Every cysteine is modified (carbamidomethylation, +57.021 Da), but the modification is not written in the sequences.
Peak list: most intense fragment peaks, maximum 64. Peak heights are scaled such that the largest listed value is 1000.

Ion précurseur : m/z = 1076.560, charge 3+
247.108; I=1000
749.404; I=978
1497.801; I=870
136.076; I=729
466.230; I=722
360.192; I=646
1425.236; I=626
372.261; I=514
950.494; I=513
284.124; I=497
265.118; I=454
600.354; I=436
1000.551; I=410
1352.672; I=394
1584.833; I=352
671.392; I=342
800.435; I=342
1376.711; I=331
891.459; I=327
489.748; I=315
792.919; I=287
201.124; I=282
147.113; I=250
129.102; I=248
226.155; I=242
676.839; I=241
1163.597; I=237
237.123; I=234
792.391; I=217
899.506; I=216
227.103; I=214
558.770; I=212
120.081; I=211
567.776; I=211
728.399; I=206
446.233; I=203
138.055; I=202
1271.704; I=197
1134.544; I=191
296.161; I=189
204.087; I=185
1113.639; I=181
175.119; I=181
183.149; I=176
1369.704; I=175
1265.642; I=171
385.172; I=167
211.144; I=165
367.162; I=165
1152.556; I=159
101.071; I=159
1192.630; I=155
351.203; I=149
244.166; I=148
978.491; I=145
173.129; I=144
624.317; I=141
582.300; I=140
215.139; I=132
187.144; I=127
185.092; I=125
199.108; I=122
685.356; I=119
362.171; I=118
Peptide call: KYTLPPGVDPTQVSSSLSPEGTLTVEAPMPK selected as M+1, probability 0.35 / YTLPPGVDPTQVSSSLSPEGTLTVEAPM[Oxidation]PKL, probability 0.20 / TGMLANVVLLDSLDSVAEVNLDEQDKITPK, probability 0.10
Neutral mass: 3226.658 Da (M+1 peak)
Assigned peaks for the leading candidate: 101.071 is imm. Q; 129.102 is y(1)-H2O; 136.076 is imm. Y; 147.113 is y(1); 226.155 is y(2)-H2O; 244.166 is y(2); 676.839 is y(13)-NH3^2+; 685.356 is y(13)^2+; 1352.672 is y(13)-NH3; 1369.704 is y(13)

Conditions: Species: Homo sapiens. Sample conditions: material: saliva; clinical group: healthy; fraction: 6. Fragmentation was done with HCD.